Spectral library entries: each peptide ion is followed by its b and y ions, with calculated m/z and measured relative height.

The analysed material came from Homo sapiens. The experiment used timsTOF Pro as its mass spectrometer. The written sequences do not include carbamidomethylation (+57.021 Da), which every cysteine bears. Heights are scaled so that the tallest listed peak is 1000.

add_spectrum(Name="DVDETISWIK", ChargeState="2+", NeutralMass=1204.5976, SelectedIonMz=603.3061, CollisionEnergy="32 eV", moz=[215.10,260.20,330.13,446.28,533.31,560.22,646.39,673.30,747.44,876.48,991.51], intensity=[161,156,942,605,891,216,305,274,605,634,1000], ion=["b2","y2","b3","y3","y4","b5","y5","b6","y6","y7","y8"])

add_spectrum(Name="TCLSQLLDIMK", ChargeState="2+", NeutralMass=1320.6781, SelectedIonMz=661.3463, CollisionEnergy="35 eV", moz=[506.26,619.35,732.43,816.43,947.52,1060.61], intensity=[562,854,1000,917,677,792], ion=["y4","y5","y6","b7","y8","y9"])

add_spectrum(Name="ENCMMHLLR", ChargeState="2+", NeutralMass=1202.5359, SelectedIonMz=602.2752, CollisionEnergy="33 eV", moz=[288.20,401.29,538.35,669.39,800.43,803.26,960.46], intensity=[639,525,386,1000,374,481,310], ion=["y2","y3","y4","y5","y6","b6","y7"])

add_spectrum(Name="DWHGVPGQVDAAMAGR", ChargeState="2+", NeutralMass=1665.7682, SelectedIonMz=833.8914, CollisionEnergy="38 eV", moz=[439.17,496.19,595.26,692.32,790.39,877.40,918.45,975.47,976.46,1072.52,1091.49,1228.61], intensity=[286,286,1000,336,286,216,262,409,328,351,363,120], ion=["b3","b4","b5","b6","y8","b8","y9","y10","b9","y11","b10","y13"])

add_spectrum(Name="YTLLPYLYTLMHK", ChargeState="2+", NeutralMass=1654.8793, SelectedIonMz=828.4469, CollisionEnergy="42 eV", moz=[265.12,284.17,378.20,415.21,491.29,528.30,629.34,751.40,792.41,864.49,905.49,1068.55,1165.61,1278.69,1391.78], intensity=[23,246,1000,190,201,296,454,135,303,163,351,155,649,168,248], ion=["b2","y2","b3","y3","b4","y4","y5","b6","y6","b7","y7","y8","y9","y10","y11"])

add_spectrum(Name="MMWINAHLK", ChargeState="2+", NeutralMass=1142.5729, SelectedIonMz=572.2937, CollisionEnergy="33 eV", moz=[260.20,397.26,449.17,468.29,582.34,695.42,747.33,881.50,1012.54], intensity=[481,632,389,255,540,917,314,1000,230], ion=["y2","y3","b3","y4","y5","y6","b6","y7","y8"])

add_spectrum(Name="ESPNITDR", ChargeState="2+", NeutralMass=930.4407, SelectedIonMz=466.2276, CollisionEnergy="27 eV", moz=[290.15,391.19,504.28,541.26,618.32,715.37,802.41], intensity=[1000,814,602,628,584,97,442], ion=["y2","y3","y4","b5","y5","y6","y7"])

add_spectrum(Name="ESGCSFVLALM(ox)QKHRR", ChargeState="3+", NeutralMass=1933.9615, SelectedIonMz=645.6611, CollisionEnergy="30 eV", moz=[362.72,492.78,724.43,767.30,871.47,880.39,951.42,984.55,1064.51], intensity=[622,551,400,519,184,243,1000,546,184], ion=["y5(2+)","y7(2+)","y5","b7","y6","b8","b9","y7","b10"])

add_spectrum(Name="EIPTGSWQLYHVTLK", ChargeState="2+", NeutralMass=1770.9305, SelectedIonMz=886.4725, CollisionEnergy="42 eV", moz=[361.24,441.23,460.31,498.26,585.29,597.37,760.44,771.37,873.52,1001.58,1012.51,1187.66,1274.69,1331.71,1411.70,1432.76,1529.81], intensity=[593,236,517,286,1000,483,412,483,335,319,643,192,291,615,396,286,643], ion=["y3","b4","y4","b5","b6","y5","y6","b7","y7","y8","b9","y9","y10","y11","b12","y12","y13"])

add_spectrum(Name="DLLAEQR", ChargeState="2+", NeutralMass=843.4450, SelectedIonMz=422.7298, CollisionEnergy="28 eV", moz=[303.18,432.22,503.26,616.34,729.43], intensity=[193,331,872,1000,190], ion=["y2","y3","y4","y5","y6"])

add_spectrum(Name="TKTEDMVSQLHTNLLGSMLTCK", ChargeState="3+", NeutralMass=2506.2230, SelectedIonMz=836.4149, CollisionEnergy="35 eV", moz=[331.20,408.19,687.85,706.31,796.37,799.90,805.38,909.45,1022.54,1024.50,1089.02,1136.58,1139.55,1237.63], intensity=[634,1000,305,603,611,718,183,611,450,534,672,885,901,443], ion=["b3","y3","y12(2+)","b6","y7","b14(2+)","b7","y8","y9","y18(2+)","y19(2+)","y10","y20(2+)","y11"])

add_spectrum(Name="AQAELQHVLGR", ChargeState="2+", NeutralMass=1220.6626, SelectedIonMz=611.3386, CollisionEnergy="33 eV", moz=[400.18,444.29,581.35,641.33,709.41,822.49,951.54,1022.57], intensity=[917,615,707,220,780,468,945,1000], ion=["b4","y4","y5","b6","y6","y7","y8","y9"])

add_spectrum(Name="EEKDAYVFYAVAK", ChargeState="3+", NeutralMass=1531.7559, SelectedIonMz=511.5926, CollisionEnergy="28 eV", moz=[388.26,399.23,491.73,502.21,551.32,573.25,573.26,698.39,736.31,797.46,835.38], intensity=[857,1000,748,866,487,882,529,647,521,639,563], ion=["y4","y7(2+)","b8(2+)","b4","y5","b5","b9(2+)","y6","b6","y7","b7"])

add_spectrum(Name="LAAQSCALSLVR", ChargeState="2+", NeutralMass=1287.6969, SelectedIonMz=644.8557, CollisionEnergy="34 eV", moz=[256.17,384.22,387.27,471.26,474.30,587.39,658.42,702.32,818.46,902.44,905.49,1015.52,1033.55,1104.58,1175.62], intensity=[295,269,254,356,322,201,360,273,375,367,1000,246,231,201,379], ion=["b3","b4","y3","b5","y4","y5","y6","b7","y7","b9","y8","b10","y9","y10","y11"])